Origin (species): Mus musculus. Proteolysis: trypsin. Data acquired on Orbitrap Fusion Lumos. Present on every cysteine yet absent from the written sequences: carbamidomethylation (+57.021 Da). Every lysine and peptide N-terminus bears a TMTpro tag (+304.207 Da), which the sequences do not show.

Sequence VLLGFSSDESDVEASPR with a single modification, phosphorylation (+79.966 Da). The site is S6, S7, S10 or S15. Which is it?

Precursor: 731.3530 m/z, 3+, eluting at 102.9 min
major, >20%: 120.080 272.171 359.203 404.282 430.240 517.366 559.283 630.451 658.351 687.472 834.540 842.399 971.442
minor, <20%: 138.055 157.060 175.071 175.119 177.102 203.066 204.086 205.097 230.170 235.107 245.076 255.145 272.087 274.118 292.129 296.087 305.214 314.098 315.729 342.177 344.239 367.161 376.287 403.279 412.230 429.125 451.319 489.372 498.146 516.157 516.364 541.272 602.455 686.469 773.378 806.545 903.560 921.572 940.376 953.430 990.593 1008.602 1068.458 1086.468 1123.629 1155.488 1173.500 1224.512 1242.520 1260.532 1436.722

The residue carrying it is S10: VLLGFSSDES[+79.9663]DVEASPR. The assignment to S10 agrees with y8+ at 940.376, b7+ at 1008.602 and b8+ at 1123.629, while the assignment to S7 does not. The observation of b6+ at 921.572, y8+ at 940.376 and b8+ at 1123.629 is consistent with S10 and inconsistent with S6. Checked against y3+ at 359.203, y4+ at 430.240 and y5+ at 559.283: S10 fits, no fit for S15.

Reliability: 99%
Peaks accounted for: 687.472 -> b4+, 517.366 -> b2+, 120.080 -> immonium F, 404.282 -> b1+, 559.283 -> y5+, 630.451 -> b3+, 430.240 -> y4+, 359.203 -> y3+, 834.540 -> b5+, 658.351 -> y6+, 971.442 -> y9-H3PO4+, 272.171 -> y2+, 842.399 -> y8-H3PO4+, 1086.468 -> y10-H3PO4+, 1173.500 -> y11-H3PO4+, 1260.532 -> y12-H3PO4+, 255.145 -> y2-NH3+, 376.287 -> a1+, 806.545 -> a5+, 921.572 -> b6+, 175.119 -> y1+, 773.378 -> y7+, 305.214 -> whole tag, 1123.629 -> b8+, 903.560 -> b6-H2O+, 177.102 -> internal GF-CO, 541.272 -> y5-H2O+, 245.076 -> internal DE, 940.376 -> y8+, 1436.722 -> b11-H3PO4+, 274.118 -> internal GFS-H2O, 602.455 -> a3+, 157.060 -> internal SS-H2O, 235.107 -> internal FS, 342.177 -> y3-NH3+, 990.593 -> b7-H2O+, 1008.602 -> b7+, 203.066 -> internal SD, 205.097 -> internal GF, 292.129 -> internal GFS, 412.230 -> y4-H2O+, 175.071 -> internal SS, 489.372 -> a2+